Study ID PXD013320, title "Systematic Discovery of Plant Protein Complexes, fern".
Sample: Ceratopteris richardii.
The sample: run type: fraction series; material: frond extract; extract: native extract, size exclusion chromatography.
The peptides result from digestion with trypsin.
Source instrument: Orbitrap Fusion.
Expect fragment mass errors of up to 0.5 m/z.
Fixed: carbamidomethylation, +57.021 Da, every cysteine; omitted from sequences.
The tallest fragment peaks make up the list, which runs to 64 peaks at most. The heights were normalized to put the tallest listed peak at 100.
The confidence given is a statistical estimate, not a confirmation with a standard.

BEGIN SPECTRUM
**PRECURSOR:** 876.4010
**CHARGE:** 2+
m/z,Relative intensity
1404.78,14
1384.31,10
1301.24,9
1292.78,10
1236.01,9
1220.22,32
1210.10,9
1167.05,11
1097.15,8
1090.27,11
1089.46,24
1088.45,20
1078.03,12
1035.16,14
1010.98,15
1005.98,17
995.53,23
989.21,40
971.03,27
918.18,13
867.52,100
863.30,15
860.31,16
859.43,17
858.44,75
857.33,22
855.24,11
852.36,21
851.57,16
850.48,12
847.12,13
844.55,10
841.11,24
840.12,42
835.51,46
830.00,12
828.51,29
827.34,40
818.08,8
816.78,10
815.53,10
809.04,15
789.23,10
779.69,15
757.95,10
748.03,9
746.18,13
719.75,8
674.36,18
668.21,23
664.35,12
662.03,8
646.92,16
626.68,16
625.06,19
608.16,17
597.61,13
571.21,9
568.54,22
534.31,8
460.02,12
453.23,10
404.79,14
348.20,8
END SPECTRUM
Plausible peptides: {"QM[+15.9949]M[+15.9949]QIVNEPDSVSNK": "90%"}
Mods: oxidation on M2 and oxidation on M3
Monoisotopic mass: 1750.7866 Da
Explained intensity: 17%
Backbone bonds with an ion: 4 of 14
Protein: Plastid lipid-associated protein/fibrillin conserved domain-containing protein (KP509_07G046600, A0A8T2UC01)
Measured neutral mass: 1750.787 Da
Residues the ladder does not order: Q1-I5, N7-D10, S11-V12, S13-K15
Assigned peaks: y(3) = 348.20; y(5) = 534.31; y(9) = 989.21; y(10) = 1088.45; b(5)-NH3 = 646.92; y(7) or b(6)-NH3 = 746.18; prec-H2O++ = 867.52